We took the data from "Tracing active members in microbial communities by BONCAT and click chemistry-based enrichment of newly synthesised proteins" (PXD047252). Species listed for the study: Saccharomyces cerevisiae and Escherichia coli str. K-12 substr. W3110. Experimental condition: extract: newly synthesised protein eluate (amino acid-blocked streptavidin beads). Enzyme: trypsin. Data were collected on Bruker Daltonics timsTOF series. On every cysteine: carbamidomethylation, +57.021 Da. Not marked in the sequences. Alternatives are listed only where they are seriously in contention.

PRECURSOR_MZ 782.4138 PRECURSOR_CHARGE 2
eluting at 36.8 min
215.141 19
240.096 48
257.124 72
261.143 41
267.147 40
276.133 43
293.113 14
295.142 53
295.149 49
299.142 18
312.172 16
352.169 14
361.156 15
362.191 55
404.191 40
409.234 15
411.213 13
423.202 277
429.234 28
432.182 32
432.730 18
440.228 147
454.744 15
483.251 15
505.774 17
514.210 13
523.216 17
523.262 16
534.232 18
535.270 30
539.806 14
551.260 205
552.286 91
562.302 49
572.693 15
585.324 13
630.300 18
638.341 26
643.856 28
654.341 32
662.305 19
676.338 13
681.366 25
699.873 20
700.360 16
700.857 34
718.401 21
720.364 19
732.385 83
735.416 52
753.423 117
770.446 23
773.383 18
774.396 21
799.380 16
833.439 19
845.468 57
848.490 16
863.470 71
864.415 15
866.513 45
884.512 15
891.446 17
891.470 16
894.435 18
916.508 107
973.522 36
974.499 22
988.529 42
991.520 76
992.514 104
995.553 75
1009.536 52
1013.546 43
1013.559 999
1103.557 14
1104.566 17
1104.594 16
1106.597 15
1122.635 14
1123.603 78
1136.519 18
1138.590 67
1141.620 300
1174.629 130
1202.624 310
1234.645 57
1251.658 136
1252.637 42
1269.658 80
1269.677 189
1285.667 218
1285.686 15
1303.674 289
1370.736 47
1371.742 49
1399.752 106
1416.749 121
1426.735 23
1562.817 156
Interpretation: FQFVRLPSMWPR (0.40); else anything else (0.60)
Precursor neutral mass: 1562.813 Da
Ions assigned: 1141.620 is y9, 423.202 is b3, 1416.749 is y11, 1399.752 is y11-NH3, 1123.603 is y9-H2O, 562.302 is y9-H2O++, 276.133 is b2, 699.873 is y11-H2O++, 773.383 is y6, 700.360 is y11-NH3++, 1106.597 is b9